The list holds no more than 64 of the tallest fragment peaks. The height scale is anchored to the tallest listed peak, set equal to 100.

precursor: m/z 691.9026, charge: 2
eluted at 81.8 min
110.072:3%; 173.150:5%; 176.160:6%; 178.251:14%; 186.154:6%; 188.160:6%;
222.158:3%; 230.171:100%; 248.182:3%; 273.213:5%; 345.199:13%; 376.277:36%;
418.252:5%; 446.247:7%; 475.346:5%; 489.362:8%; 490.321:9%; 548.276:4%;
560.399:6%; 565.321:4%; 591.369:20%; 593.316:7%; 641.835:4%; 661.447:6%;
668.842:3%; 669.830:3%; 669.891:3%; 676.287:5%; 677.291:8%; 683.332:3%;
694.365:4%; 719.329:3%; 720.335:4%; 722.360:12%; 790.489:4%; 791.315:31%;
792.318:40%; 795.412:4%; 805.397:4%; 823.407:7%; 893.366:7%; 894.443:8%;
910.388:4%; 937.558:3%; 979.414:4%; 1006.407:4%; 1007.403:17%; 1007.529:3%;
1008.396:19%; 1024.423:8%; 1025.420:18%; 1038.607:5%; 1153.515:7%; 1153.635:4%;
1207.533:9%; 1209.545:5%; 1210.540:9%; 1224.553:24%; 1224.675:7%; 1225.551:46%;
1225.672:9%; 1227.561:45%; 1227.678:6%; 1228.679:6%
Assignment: (tmt)-DTFETALK(tmt)
ID confidence: firm, 99%
Competing matches: none
Chemical formula: C57[13C]8H105N11[15N]2O19 | Theoretical neutral mass: 1381.7859 Da | Bond coverage: 7 of 7 | Protein match: Transcriptional regulator, LysR family (Dhaf_1115, B8FZV1) | Species: Desulfitobacterium hafniense | Stretches of unproven order: none
Labelled peaks:
376.28 → y1
489.36 → y2
560.40 → y3
661.45 → y4
790.49 → y5
937.56 → y6
1038.61 → y7
345.20 → b1
446.25 → b2
593.32 → b3
722.36 → b4
823.41 → b5
894.44 → b6
1007.53 → b7
805.40 → b5-H2O
418.25 → a2
565.32 → a3
694.37 → a4
795.41 → a5
230.17 → tag ion

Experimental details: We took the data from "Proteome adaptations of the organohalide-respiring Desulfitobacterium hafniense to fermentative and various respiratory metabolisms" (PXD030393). The specimen is from Desulfitobacterium hafniense DCB-2. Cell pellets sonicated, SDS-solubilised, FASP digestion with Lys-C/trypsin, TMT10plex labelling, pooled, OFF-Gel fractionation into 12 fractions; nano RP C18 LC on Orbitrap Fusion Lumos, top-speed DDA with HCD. Experimental condition: strain: DCB-2; material: cells; extract: OFF-Gel peptide fraction; fraction: 01. Proteins were digested with trypsin. Instrument = Orbitrap Fusion Lumos; fragmentation = HCD.